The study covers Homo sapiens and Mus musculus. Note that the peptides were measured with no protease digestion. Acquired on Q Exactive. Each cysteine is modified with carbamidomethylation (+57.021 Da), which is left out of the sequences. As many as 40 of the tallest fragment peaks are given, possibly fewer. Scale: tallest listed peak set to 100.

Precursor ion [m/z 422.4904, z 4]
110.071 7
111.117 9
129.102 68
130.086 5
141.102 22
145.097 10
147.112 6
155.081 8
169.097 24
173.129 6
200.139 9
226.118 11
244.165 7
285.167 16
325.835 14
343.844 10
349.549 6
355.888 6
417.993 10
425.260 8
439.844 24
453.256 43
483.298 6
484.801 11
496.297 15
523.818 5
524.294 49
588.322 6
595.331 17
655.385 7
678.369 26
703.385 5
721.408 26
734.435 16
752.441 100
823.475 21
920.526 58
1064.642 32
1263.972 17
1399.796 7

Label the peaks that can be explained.
y7 752.441; y1-H2O 129.102; y9 920.526; b6 524.294; b5 453.256; b8-H2O 678.369; internal AP 169.097; internal AP-CO 141.102; y8 823.475; b7 595.331; b3 285.167; y7-H2O 734.435; a6 496.297; internal GAP 226.118; precursor-H2O++++ 417.993; y2-H2O 200.139; a5 425.260; y6 655.385; imm(H) 110.071; y4 483.298; y1 147.112; y1-NH3 130.086

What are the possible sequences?
RGAPAAATAPAPTAHKAK (secure, 99%)

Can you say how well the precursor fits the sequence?
Using the theoretical m/z of 422.4904, one obtains an error of 0.0 ppm.

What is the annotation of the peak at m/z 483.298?
Assignment for m/z 483.298: y4, i.e. the last 4 residues (HKAK), charge 1+.

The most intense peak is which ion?
That's y7 at m/z 752.441, in other words the last 7 residues (PTAHKAK), charge 1+.

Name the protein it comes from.
Histone H1.10 (H1-10, Q92522, Homo sapiens), residues 128 to 145.